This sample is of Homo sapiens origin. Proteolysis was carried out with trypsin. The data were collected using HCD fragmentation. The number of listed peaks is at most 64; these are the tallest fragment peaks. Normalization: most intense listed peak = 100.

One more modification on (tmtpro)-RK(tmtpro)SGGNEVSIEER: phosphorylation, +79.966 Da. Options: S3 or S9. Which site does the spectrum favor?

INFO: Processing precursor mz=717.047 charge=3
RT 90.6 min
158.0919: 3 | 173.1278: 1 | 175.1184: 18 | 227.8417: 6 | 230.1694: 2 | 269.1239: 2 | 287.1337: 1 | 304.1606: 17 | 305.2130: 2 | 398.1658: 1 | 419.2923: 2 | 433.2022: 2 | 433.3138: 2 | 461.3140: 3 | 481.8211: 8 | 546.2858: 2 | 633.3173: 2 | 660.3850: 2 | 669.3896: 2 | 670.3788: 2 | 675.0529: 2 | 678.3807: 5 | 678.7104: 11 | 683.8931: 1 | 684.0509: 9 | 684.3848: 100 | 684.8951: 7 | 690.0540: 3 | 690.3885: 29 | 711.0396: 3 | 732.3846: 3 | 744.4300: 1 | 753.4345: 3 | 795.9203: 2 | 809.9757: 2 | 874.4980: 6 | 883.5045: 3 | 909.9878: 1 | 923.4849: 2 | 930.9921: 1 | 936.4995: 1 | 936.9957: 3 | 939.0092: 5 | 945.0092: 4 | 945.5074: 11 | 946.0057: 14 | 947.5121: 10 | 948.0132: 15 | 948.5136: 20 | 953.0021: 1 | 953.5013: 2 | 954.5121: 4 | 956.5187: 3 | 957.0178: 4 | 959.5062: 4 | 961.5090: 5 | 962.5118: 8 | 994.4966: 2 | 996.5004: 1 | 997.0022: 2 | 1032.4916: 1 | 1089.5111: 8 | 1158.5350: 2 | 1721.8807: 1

Assigned site S3: (tmtpro)-RK(tmtpro)S(ph)GGNEVSIEER. The site that agrees with y5 at 633.3173, y6 at 732.3846 and y10 at 1089.5111 is S3 and not S9.

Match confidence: very high
Interpreted peaks: 158.0919 is y1-17, 175.1184 is y1, 287.1337 is y2-17, 304.1606 is y2, 305.2130 is cleaved tag, 433.2022 is y3, 433.3138 is a1, 461.3140 is b1, 481.8211 is b3-98^2, 546.2858 is y4, 633.3173 is y5, 660.3850 is b7-98^2, 684.3848 is precursor-98^3, 711.0396 is precursor-18^3, 732.3846 is y6, 753.4345 is b9-98^2, 795.9203 is y12-98^2, 809.9757 is b10-98^2, 874.4980 is b11-98^2, 923.4849 is b11^2, 939.0092 is b12-98^2, 1032.4916 is y9, 1089.5111 is y10, 1158.5350 is y11-98